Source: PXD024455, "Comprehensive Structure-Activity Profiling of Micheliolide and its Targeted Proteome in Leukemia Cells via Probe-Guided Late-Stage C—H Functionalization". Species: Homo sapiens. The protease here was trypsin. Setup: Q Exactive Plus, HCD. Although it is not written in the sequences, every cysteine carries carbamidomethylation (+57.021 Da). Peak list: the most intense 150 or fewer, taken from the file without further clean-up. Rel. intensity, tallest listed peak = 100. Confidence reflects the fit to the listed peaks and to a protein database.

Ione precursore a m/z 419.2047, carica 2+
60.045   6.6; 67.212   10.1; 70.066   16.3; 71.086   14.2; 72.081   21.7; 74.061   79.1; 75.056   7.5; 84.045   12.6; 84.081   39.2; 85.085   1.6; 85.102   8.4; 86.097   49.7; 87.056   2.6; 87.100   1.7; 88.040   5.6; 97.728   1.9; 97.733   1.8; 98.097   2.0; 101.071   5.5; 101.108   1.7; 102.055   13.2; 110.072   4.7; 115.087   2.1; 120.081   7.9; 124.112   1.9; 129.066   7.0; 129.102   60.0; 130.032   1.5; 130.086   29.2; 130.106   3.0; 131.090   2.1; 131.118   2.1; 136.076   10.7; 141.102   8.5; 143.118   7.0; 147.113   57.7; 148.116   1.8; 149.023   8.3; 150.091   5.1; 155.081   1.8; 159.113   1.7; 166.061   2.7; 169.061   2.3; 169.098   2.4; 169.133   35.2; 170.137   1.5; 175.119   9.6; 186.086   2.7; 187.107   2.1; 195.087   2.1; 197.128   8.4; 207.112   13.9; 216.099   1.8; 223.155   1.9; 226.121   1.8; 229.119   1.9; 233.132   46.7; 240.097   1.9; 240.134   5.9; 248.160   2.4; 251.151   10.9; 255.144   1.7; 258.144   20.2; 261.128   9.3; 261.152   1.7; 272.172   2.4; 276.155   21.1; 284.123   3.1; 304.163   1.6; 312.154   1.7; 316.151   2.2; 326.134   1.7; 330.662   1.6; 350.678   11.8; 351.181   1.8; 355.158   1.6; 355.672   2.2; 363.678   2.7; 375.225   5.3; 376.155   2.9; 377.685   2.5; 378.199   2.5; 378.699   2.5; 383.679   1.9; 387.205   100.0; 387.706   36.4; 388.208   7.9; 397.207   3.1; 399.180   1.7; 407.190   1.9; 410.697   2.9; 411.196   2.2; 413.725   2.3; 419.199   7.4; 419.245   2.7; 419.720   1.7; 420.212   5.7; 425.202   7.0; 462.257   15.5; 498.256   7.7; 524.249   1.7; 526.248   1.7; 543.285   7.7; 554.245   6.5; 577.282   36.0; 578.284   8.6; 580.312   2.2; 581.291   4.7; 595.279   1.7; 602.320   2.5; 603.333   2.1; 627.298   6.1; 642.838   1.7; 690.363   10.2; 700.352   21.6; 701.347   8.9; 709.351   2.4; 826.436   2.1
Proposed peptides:
1. M(+15.99)LDSVEK: firm, 99%
PTMs: oxidation on M1
Molecular formula: C34H60N8O14S
Theoretical neutral mass: 836.3950 Da
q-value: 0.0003
Protein's organism: Homo sapiens
Observed mass: 836.395 Da
Order not shown by the fragments: none
Annotation: {"147.11": "y1", "276.16": "y2", "375.23": "y3", "462.26": "y4", "577.28": "y5", "690.36": "y6", "261.13": "b2", "376.16": "b3", "129.10": "y1-18", "130.09": "y1-17", "258.14": "y2-18", "197.13": "b2-64", "312.15": "b3-64", "498.26": "b5-64", "627.30": "b6-64", "233.13": "a2", "387.21": "parent-64^2+", "410.70": "parent-17^2+", "316.15": "internal LDS", "60.05": "immonium S", "72.08": "immonium V", "84.05": "immonium E-18", "84.08": "immonium K-17", "86.10": "immonium L/I", "88.04": "immonium D", "101.11": "immonium K", "102.06": "immonium E", "85.09": "immonium K-17 isotope", "87.10": "immonium L/I isotope", "130.11": "y1-18 isotope", "131.09": "y1-17 isotope", "148.12": "y1 isotope", "387.71": "parent-64^2+ isotope", "388.21": "parent-64^2+ 2nd isotope", "411.20": "parent-17^2+ isotope", "578.28": "y5 isotope"}